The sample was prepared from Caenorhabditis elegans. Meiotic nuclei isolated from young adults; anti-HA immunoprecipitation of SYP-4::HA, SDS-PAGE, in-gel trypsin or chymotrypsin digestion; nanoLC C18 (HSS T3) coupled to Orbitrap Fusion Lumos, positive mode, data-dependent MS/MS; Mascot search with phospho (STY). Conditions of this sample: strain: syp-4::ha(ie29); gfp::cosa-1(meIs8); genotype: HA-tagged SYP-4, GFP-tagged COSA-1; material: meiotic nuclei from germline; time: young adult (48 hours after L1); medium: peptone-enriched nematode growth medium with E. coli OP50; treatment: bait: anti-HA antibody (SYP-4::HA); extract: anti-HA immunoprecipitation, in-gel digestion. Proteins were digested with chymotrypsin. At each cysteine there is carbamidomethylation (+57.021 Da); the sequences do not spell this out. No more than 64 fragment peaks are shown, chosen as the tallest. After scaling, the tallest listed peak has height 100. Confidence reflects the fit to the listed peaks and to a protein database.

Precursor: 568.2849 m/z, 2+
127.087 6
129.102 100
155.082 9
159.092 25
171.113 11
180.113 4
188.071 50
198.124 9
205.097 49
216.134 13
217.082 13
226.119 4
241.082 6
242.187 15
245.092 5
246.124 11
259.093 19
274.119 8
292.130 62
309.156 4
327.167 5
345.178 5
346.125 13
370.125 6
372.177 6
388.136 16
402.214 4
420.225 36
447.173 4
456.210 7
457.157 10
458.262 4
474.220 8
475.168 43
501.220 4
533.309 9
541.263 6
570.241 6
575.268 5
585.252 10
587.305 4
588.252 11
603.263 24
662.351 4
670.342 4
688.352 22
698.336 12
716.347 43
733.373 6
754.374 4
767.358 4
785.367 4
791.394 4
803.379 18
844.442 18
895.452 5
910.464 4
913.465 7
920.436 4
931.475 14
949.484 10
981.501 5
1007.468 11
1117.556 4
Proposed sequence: KSEEEIKSW, probability 99%
Formula: C50H78N12O18; Theoretical neutral mass: 1134.5557 Da; Matched intensity: 64%; Bond coverage: 8 of 8; Protein: Putative thiosulfate sulfurtransferase mpst-1 (mpst-1, O17730); Position in protein: 254-262; Species: Caenorhabditis elegans; Stretches of unproven order: none
Assignments:
mz,ion
159.092,Imm-W
198.124,b2-H2O
205.097,y1
216.134,b2
217.082,internal-SE
241.082,internal-EE-H2O
242.187,internal-IK
259.093,internal-EE
274.119,y2-H2O
292.130,y2
327.167,b3-H2O
345.178,b3
346.125,internal-SEE
370.125,internal-EEE-H2O
372.177,internal-EEI
388.136,internal-EEE
402.214,y3-H2O
420.225,y3
456.210,b4-H2O
458.262,internal-EIKS
474.220,b4
475.168,internal-SEEE
501.220,internal-EEEI
533.309,y4
575.268,a5
585.252,b5-H2O
603.263,b5
662.351,y5
688.352,a6
698.336,b6-H2O
716.347,b6
791.394,y6
844.442,b7
913.465,b8-H2O
920.436,y7
931.475,b8
1007.468,y8